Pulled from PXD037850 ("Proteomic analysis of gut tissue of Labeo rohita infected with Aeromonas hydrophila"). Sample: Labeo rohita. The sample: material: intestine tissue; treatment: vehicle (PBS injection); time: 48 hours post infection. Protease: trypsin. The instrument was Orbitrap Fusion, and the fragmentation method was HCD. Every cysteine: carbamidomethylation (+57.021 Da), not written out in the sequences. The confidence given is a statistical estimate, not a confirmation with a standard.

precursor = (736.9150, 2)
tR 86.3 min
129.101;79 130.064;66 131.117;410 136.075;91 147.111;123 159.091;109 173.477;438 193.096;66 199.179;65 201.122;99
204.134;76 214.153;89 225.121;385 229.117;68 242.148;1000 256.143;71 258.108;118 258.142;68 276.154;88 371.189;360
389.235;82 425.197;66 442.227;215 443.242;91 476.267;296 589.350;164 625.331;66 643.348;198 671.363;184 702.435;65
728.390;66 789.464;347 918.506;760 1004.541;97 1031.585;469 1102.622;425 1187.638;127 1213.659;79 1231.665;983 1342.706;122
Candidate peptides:
1. LQEAIESLLSLEK [very high, 99%]
Mods: none
Formula: C65H113N15O23
Mass error: +1.4 ppm
Bond coverage: 11 of 12
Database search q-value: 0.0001
Measured neutral mass: 1471.815 Da
Stretches of unproven order: L1-Q2
Assigned peaks: 129.10 y1-H2O; 147.11 y1; 201.12 int. SL; 214.15 a2; 225.12 b2-NH3; 242.15 b2; 258.11 int. QE; 258.14 y2-H2O; 276.15 y2; 371.19 b3; 389.24 y3; 425.20 b4-NH3; 442.23 b4; 476.27 y4; 589.35 y5; 671.36 y12-H2O²⁺; 702.44 y6; 728.39 precursor-NH3²⁺; 789.46 y7; 918.51 y8; 1031.59 y9; 1102.62 y10; 1213.66 y11-H2O; 1231.67 y11; 1342.71 y12-NH3